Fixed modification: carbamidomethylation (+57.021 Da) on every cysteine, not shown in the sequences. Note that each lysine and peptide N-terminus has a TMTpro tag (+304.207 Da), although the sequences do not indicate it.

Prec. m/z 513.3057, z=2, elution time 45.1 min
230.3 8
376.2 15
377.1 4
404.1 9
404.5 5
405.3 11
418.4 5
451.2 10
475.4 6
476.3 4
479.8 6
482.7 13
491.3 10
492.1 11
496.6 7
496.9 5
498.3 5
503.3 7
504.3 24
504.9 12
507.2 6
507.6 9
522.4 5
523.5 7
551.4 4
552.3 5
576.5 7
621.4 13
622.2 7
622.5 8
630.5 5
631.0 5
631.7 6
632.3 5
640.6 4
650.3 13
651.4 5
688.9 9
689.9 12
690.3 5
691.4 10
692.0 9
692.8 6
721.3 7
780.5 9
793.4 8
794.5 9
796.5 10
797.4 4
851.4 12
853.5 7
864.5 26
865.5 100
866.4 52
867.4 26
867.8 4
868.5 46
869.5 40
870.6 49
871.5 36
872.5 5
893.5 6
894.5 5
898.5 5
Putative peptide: AVGTFAR - possible
Precursor neutral mass: 1024.597 Da
Annotated peaks: b1 = 376.2, b1 isotope = 377.1, b2 = 475.4, y5 = 551.4, y6-H2O = 632.3, y6 = 650.3, y6 isotope = 651.4, b5 = 780.5, b6 = 851.4

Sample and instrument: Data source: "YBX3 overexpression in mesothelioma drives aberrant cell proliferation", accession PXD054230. The biological material was derived from Homo sapiens. OOPS (AGPC phase partition) interfaces and inputs solubilised in RapiGest, reduced, alkylated, trypsin digested, TMTpro labelled, high-pH reverse-phase fractionated; nano-LC C18 on Orbitrap Eclipse, DDA with TMT MS2/MS3. Sample conditions: material: cultured cells; mixed conditions: mesothelioma patient-derived cell lines 7T, 8T, 13T and healthy primary control cells. The proteins were cleaved with trypsin. Method used for fragmentation: CID. Low-resolution MS/MS; allow 0.5 m/z on fragment masses.